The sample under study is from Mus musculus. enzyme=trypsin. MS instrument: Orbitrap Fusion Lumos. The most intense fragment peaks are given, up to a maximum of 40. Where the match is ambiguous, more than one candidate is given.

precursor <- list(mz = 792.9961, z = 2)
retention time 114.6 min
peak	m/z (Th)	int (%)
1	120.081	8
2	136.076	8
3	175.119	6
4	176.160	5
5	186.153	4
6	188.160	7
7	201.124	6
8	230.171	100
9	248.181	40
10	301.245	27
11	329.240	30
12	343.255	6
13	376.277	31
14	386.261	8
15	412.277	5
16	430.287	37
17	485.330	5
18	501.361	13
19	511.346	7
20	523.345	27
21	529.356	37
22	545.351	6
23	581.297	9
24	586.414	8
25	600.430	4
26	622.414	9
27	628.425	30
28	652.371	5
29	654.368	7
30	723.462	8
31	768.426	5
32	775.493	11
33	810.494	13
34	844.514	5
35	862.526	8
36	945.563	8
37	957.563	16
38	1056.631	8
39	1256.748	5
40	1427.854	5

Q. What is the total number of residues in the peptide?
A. 10 residues long.

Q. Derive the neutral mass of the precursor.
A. Evaluating 2 × (m/z − 1.00728) gives 1583.978 Da.

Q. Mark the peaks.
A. [(120.08, "Imm-F"), (201.12, "internal-TV"), (230.17, "intact tag"), (301.25, "a_1"), (329.24, "b_1"), (376.28, "y_1"), (412.28, "b_2-18"), (430.29, "b_2"), (501.36, "a_3"), (511.35, "b_3-18"), (523.35, "y_2"), (529.36, "b_3"), (600.43, "a_4"), (622.41, "y_3"), (628.43, "b_4"), (723.46, "y_4"), (775.49, "b_5"), (810.49, "y_5"), (844.51, "b_6-18"), (862.53, "b_6"), (945.56, "b_7-18"), (957.56, "y_6"), (1056.63, "y_7"), (1256.75, "y_9")]

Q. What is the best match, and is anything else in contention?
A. (tmt)-VTVVFSTVFK(tmt), 99%

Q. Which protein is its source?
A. Actin-related protein 2/3 complex subunit 2 (Arpc2, Q9CVB6), residues 161 to 170.

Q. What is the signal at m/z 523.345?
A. The peak at m/z 523.345 is y_2: the last 2 residues (FK), charge 1+.